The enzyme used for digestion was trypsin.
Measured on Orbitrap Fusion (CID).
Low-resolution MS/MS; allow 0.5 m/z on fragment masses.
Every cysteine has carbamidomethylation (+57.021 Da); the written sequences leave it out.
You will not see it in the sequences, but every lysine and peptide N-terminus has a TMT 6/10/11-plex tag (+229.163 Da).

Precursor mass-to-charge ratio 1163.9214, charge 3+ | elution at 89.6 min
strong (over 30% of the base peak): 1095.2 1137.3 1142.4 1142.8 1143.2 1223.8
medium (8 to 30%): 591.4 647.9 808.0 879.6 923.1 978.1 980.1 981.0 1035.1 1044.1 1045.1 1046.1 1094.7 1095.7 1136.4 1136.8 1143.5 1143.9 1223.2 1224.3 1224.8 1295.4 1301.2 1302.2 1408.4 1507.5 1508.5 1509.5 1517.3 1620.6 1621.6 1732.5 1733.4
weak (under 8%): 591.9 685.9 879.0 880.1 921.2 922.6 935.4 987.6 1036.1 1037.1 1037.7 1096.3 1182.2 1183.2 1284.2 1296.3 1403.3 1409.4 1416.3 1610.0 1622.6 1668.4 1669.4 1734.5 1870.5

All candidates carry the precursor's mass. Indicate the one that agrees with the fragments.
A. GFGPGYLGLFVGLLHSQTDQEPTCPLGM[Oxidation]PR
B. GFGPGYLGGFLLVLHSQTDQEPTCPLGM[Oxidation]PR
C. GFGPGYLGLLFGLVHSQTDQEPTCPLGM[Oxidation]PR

The answer is B. Matched b and y ions stand at 18 for A, 22 for B and 20 for C.

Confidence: confident, 98%
Matched peaks: 685.9 is y6; 808.0 is b6; 879.6 is b15++; 921.2 is b7; 923.1 is b16++; 935.4 is y16++; 1035.1 is b9; 1036.1 is b9 isotope; 1037.7 is b18++; 1044.1 is y9; 1045.1 is y9 isotope; 1095.2 is b19++; 1182.2 is b10; 1183.2 is b10 isotope; 1223.8 is b21++; 1284.2 is y11-NH3; 1295.4 is b11; 1296.3 is b11 isotope; 1301.2 is y11; 1302.2 is y11 isotope; 1408.4 is b12; 1409.4 is b12 isotope; 1416.3 is y12; 1507.5 is b13 or b26++; 1517.3 is y13; 1610.0 is b28++; 1620.6 is b14; 1732.5 is y15; 1733.4 is y15 isotope